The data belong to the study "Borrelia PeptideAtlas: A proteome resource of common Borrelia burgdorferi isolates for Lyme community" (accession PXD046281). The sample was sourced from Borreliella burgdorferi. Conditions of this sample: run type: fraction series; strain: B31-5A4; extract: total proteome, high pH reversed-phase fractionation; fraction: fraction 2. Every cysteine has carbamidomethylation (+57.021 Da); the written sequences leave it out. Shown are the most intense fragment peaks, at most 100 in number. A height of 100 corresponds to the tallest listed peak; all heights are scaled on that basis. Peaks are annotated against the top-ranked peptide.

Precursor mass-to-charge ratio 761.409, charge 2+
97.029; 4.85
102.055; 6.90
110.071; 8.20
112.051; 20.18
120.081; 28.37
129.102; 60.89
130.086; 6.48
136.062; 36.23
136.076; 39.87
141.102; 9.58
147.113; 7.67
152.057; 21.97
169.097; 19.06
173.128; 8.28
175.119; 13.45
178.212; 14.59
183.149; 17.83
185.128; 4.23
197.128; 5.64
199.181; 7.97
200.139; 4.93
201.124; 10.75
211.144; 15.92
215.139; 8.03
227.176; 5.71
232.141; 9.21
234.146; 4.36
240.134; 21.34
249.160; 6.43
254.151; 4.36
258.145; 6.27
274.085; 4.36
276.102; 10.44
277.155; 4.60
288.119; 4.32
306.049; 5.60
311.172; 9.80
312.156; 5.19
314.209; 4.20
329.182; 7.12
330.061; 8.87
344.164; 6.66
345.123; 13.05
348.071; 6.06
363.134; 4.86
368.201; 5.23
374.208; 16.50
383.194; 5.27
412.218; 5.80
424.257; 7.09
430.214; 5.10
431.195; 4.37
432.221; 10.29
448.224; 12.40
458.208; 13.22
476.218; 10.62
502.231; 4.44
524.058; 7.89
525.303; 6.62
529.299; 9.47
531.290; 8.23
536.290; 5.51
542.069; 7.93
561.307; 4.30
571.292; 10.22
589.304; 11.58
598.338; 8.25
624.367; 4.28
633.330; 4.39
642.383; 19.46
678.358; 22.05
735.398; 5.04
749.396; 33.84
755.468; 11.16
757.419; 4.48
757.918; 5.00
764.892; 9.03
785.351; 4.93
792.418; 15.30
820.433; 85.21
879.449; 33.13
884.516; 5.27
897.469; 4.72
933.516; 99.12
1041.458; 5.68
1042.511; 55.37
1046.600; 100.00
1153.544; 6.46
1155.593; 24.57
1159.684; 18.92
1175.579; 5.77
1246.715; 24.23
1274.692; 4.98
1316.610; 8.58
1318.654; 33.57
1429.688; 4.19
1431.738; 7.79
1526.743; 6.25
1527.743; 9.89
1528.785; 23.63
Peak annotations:
m/z 102.055: imm. E
m/z 120.081: imm. F
m/z 175.119: y1
m/z 232.141: y2
m/z 276.102: b3
m/z 314.209: internal SLL
m/z 345.123: b4-H2O
m/z 363.134: b4
m/z 412.218: b5-CH4SO
m/z 432.221: y4
m/z 448.224: a5
m/z 458.208: b5-H2O
m/z 476.218: b5
m/z 525.303: b6-CH4SO
m/z 531.290: y5
m/z 561.307: a6
m/z 571.292: b6-H2O
m/z 589.304: b6
m/z 678.358: y6
m/z 749.396: y7
m/z 820.433: y8
m/z 933.516: y9
m/z 1046.600: y10
m/z 1159.684: y11
m/z 1246.715: y12
Putative peptide: AGM[+15.9949]SLLIAAFVAEGR (99%)
Modifications: oxidation on M3
Formula: C67H112N18O20S
Calculated mass: 1520.8021 Da
Order taken from the database: A1-M3, A12-E13